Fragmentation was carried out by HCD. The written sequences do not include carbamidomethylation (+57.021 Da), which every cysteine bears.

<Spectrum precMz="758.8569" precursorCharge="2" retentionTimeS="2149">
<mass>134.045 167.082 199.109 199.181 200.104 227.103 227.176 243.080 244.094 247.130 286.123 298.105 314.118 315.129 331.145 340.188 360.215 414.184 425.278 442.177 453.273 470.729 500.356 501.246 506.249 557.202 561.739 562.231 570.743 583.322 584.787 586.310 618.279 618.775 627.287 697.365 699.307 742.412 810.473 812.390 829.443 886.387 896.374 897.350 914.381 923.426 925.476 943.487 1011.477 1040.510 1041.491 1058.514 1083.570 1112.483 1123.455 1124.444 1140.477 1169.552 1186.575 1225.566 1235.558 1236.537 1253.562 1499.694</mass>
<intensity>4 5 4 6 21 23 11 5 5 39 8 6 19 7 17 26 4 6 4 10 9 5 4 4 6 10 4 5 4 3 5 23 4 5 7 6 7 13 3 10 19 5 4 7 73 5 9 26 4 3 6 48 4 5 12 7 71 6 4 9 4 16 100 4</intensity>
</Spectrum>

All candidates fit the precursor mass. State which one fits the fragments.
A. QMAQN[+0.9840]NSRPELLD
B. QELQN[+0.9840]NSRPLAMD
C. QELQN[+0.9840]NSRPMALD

Answer: A, QMAQN[+0.9840]NSRPELLD. Totals of matched b and y ions: 10 for A, 1 for B and 2 for C.

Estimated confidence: high, 99%
Fragment matches: 134.05 = y1, 199.11 = PE-CO internal, 199.18 = LL-CO internal, 200.10 = AQ internal, 227.10 = PE internal, 227.18 = LL internal, 243.08 = b2-NH3, 244.09 = QN[+0.9840] internal, 247.13 = y2, 314.12 = b3-NH3, 315.13 = AQN[+0.9840] internal, 331.15 = b3, 340.19 = PEL internal, 360.22 = y3, 442.18 = b4-NH3, 453.27 = PELL internal, 557.20 = b5-NH3, 570.74 = b10-NH3^2, 584.79 = y10-H2O^2, 586.31 = y5, 627.29 = b11-NH3^2, 742.41 = y6, 829.44 = y7, 914.38 = b8-NH3, 925.48 = y8-H2O, 943.49 = y8, 1040.51 = y9-H2O, 1041.49 = y9-NH3, 1058.51 = y9, 1140.48 = b10-NH3, 1169.55 = y10-NH3, 1186.58 = y10, 1253.56 = b11-NH3